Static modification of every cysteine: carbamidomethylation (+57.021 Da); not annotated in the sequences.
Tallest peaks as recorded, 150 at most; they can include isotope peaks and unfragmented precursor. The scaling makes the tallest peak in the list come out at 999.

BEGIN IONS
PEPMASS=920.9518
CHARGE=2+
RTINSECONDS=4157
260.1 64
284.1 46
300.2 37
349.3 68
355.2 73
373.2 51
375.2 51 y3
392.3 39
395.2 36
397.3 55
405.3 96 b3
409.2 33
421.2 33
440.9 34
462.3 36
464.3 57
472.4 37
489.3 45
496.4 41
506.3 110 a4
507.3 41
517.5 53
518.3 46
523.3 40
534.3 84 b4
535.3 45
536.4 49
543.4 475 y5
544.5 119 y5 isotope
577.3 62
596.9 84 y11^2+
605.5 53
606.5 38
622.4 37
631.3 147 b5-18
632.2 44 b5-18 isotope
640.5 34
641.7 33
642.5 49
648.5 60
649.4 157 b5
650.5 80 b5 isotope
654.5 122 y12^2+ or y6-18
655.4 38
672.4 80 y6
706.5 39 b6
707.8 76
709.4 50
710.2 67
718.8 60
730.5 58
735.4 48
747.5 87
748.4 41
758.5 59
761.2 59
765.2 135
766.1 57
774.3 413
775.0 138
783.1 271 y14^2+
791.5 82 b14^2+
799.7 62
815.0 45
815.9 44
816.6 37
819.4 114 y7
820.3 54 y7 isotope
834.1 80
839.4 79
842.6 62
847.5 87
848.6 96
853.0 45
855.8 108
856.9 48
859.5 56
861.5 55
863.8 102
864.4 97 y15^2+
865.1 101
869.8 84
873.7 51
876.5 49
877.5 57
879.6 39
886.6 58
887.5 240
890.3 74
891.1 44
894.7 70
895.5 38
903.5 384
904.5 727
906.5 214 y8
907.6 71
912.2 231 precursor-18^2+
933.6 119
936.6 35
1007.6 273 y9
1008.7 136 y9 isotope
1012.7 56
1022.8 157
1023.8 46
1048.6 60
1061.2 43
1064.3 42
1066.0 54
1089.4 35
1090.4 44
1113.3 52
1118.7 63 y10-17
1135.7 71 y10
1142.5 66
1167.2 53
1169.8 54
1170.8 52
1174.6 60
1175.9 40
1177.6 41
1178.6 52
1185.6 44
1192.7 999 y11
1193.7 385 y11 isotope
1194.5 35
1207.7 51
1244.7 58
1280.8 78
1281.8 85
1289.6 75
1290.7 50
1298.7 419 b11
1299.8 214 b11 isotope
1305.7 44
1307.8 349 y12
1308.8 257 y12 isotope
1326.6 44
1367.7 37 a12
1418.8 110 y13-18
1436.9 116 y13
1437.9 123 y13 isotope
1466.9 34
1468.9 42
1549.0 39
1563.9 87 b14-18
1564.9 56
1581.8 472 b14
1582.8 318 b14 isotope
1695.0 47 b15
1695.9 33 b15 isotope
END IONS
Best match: LYQEN[+0.9840]GKTSFEPADLK
Confidence in the match: secure
Lower-ranked matches: -
Elemental formula: C82H125N19O29 | Theoretical neutral mass: 1839.8891 Da | Precursor mass error: -0.0 ppm | Bond coverage: 14 of 15 | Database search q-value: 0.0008 | Protein: Uncharacterized protein (NWMN_1746, A0A0H3KHB9) | Location: 154-169 | Precursor neutral mass: 1839.889 Da | Order taken from the database: P12-A13

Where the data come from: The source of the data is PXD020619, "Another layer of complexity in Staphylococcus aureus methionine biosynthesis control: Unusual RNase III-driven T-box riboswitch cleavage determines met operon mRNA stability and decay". Source species: Staphylococcus aureus subsp. aureus str. Newman. The digesting enzyme was trypsin. The spectra were recorded with CID fragmentation. MS2 resolution: low (0.5 m/z tolerance).